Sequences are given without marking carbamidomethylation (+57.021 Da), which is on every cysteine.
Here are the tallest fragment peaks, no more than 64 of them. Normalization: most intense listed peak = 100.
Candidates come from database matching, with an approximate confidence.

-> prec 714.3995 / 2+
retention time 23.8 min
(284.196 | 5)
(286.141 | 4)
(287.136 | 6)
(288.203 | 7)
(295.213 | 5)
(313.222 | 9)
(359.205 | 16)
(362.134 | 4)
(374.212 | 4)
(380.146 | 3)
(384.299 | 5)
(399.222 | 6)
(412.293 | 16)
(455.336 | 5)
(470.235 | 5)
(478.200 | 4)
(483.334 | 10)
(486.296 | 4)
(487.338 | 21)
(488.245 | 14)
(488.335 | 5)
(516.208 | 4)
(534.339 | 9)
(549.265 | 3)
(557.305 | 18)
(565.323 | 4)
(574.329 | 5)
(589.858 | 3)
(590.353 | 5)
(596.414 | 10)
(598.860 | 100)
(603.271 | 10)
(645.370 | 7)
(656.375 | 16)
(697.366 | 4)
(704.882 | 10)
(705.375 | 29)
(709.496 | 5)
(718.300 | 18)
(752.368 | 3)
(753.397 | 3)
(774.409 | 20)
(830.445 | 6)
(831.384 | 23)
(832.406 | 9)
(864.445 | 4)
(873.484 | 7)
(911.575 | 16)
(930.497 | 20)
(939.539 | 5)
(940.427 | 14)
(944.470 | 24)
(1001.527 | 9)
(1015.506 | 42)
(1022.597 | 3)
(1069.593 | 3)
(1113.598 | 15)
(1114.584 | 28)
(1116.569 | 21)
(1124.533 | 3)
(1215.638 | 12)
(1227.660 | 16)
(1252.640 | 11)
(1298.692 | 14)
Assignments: y3 (374.212); y5-NH3 (557.305); y5 (574.329); y6 (645.370); y7 (774.409); y8 (873.484); y9 (930.497); y10 (1001.527); y11 (1116.569); y12 (1215.638)
Potential peptides:
1. VLVDAGVEASLAQR - 99%
Elemental formula: C61H106N18O21
Protein: JmjC domain protein (MXAN_0946, Q1DDR6)
Location: 32-45
Taxon: Myxococcus xanthus
Order not fixed by the main ion series: V1-L2, S10-L11, A12-R14

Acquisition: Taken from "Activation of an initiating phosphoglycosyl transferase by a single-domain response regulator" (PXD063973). Material from Myxococcus xanthus DK 1622 was analysed. Experimental condition: strain: DK1622 background; material: cells. Digestion enzyme: trypsin. Instrument: Orbitrap Exploris 480, HCD.